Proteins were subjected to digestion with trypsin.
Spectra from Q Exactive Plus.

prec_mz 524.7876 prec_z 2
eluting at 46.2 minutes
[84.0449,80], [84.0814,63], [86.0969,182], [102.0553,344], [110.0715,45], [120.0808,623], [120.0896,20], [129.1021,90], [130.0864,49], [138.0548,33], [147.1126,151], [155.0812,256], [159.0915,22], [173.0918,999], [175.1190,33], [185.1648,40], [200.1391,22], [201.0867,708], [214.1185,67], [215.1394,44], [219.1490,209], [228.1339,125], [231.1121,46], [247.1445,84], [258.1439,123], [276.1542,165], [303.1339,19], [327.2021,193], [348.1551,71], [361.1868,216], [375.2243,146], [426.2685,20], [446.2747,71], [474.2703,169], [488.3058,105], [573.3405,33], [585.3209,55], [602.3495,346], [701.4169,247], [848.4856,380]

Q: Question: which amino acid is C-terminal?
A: That is lysine (K).

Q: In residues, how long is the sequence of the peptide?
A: Residues: 9.

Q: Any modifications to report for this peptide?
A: Modifications to report: none.

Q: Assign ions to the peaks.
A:
mz,ion
173.0918,a2
201.0867,b2
120.0808,imm(F)
848.4856,y7
602.3495,y5
102.0553,imm(E)
701.4169,y6
361.1868,internal FVN
219.1490,internal FV-CO
327.2021,internal VNL
86.0969,imm(L/I)
474.2703,internal FVNL
276.1542,y2
147.1126,y1
375.2243,y3
228.1339,internal NL
258.1439,y2-H2O
488.3058,y4
129.1021,y1-H2O
247.1445,internal FV
84.0449,imm(E-H2O)
348.1551,b3
214.1185,internal VN
84.0814,imm(K-NH3)
585.3209,y5-NH3
130.0864,y1-NH3
200.1391,internal NL-CO
426.2685,internal VNLV

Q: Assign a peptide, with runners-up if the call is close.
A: AEFVNLVEK
How sure: 0.99
Also possible: none close